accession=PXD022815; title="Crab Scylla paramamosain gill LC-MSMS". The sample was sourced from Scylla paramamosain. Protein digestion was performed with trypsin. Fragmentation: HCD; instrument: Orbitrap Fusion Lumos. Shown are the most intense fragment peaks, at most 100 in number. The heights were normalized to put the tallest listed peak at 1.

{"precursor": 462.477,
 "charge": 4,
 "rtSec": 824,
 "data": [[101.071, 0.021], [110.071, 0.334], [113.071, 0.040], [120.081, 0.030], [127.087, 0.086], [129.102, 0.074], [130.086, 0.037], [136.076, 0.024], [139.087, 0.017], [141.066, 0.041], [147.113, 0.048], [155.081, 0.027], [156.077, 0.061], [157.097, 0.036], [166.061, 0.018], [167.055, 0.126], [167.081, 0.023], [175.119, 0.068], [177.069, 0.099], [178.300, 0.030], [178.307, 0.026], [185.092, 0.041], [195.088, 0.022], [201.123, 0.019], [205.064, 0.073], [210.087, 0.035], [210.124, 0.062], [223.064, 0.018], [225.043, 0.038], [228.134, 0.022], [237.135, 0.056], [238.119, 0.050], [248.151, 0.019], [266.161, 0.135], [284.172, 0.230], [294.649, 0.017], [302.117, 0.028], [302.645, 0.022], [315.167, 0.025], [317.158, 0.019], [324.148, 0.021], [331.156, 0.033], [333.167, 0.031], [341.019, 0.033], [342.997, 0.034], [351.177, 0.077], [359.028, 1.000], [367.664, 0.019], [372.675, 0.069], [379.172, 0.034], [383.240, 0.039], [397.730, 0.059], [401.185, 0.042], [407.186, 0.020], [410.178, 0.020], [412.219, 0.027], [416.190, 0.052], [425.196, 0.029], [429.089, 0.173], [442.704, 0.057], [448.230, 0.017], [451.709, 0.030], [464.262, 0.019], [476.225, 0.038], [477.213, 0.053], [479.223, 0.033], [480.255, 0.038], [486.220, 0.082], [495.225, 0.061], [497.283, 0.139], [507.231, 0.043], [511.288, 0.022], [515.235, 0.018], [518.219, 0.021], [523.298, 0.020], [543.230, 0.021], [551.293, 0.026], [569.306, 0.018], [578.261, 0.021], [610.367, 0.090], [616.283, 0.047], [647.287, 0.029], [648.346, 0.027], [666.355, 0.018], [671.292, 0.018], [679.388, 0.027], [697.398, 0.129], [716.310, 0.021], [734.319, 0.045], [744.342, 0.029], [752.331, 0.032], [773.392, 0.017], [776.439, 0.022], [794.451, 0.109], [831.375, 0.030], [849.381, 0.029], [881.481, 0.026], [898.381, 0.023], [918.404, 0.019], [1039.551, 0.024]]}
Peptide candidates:
#1 M(ox)GPPSGHQGTSPSLNVHK	secure, 99%
Chemical formula: C77H123N25O26S
Calculated mass: 1845.8792 Da
Intensity explained: 42%
Cleavages seen: 11 of 17
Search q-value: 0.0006
Identified fragments: 101.071 is imm Q, 110.071 is imm H, 129.102 is y1-H2O, 130.086 is y1-NH3, 141.066 is b2-CH4SO, 147.113 is y1, 177.069 is a2, 205.064 is b2, 238.119 is b3-CH4SO, 266.161 is y2-H2O, 284.172 is y2, 302.117 is b3, 315.167 is SLN internal, 351.177 is NVH internal, 379.172 is PSGH internal, 383.240 is y3, 397.730 is y7²⁺, 410.178 is SGHQ internal, 412.219 is PSLN internal, 464.262 is LNVH internal, 476.225 is PPSGH internal, 479.223 is b6-CH4SO, 480.255 is y4-NH3, 497.283 is y4, 507.231 is PSGHQ internal, 511.288 is PSLNV internal, 518.219 is b11-H2O²⁺, 610.367 is y5, 616.283 is b7-CH4SO, 648.346 is PSLNVH internal, 679.388 is y6-H2O, 697.398 is y6, 744.342 is b8-CH4SO, 773.392 is y15²⁺, 776.439 is y7-H2O, 794.451 is y7, 881.481 is y8, 1039.551 is y10